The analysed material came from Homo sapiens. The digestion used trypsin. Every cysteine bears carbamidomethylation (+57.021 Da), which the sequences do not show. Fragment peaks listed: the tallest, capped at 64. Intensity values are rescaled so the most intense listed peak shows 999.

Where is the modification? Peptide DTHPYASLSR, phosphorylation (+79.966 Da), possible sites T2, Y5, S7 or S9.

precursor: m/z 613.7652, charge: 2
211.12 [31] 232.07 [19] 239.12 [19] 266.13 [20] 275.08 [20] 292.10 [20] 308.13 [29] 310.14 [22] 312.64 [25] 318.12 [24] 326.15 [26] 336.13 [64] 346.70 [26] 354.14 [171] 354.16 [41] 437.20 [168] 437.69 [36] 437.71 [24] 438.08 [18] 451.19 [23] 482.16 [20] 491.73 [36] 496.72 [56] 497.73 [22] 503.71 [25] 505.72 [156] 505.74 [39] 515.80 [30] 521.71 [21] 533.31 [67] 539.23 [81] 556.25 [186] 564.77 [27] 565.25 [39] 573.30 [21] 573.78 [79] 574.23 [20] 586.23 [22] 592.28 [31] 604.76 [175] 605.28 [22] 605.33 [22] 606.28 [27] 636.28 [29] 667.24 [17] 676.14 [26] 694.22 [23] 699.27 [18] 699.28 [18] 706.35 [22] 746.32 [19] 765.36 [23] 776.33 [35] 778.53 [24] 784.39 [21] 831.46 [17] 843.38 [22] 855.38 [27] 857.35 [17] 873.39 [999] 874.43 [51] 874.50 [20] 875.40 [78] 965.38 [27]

The modification is on Y5: DTHPY[Phospho]ASLSR. Y5 fits y(5) at 533.31 and b(5) at 694.22; the alternative, S7, fails to. Agreement with b(3) at 354.14, y(7)++ at 437.20 and y(7) at 873.39 is found for Y5 but not for T2. There is a fit between y(5) at 533.31, b(5) at 694.22 and b(8) at 965.38 and Y5, and none between y(5) at 533.31, b(5) at 694.22 and b(8) at 965.38 and S9.

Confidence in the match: 99%
Peak labels: 533.31 (y(5)); 776.33 (y(6)); 873.39 (y(7)); 437.20 (y(7)++); 505.72 (y(8)++); 556.25 (y(9)++); 354.14 (b(3)); 451.19 (b(4)); 694.22 (b(5)); 965.38 (b(8)); 855.38 (y(7)-H2O); 496.72 (y(8)-H2O++); 336.13 (b(3)-H2O); 326.15 (a(3)); 564.77 (p-H3PO4++); 604.76 (p-H2O++); 699.28 (internal-PY[Phospho]ASLS)